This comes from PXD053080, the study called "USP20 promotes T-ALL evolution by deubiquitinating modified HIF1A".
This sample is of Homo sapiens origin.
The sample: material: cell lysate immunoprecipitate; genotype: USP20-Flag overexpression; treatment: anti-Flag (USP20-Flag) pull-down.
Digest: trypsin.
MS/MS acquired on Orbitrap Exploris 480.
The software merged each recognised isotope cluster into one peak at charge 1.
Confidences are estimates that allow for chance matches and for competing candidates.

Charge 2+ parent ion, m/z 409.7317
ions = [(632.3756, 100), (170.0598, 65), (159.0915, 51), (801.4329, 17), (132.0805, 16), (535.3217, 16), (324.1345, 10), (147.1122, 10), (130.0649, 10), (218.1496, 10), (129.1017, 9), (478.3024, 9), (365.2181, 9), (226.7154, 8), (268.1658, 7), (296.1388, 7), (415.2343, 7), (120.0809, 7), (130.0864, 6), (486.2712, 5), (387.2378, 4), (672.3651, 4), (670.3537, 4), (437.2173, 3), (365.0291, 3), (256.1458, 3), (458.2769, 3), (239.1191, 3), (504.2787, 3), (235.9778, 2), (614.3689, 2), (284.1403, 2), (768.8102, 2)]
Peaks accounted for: immonium F (120.08), y1-H2O (129.10), y1-NH3 (130.09), y1 (147.11), immonium W (159.09), y2 (218.15), a2 (256.15), y5++ (268.17), b2 (284.14), y3 (365.22), int(PGLF) (415.23), y4 (478.30), int(PGLFA) (486.27), y5 (535.32), y6 (632.38)
ID: WPGLFAK [0.99]
Calculated monoisotopic mass: 817.4487 Da
Explained intensity: 60%
Backbone bonds with an ion: 6 of 6
Protein: Large ribosomal subunit protein P1 (RPLP1, P05386)
Organism: Homo sapiens
Observed mass: 817.449 Da
Residues the ladder does not order: none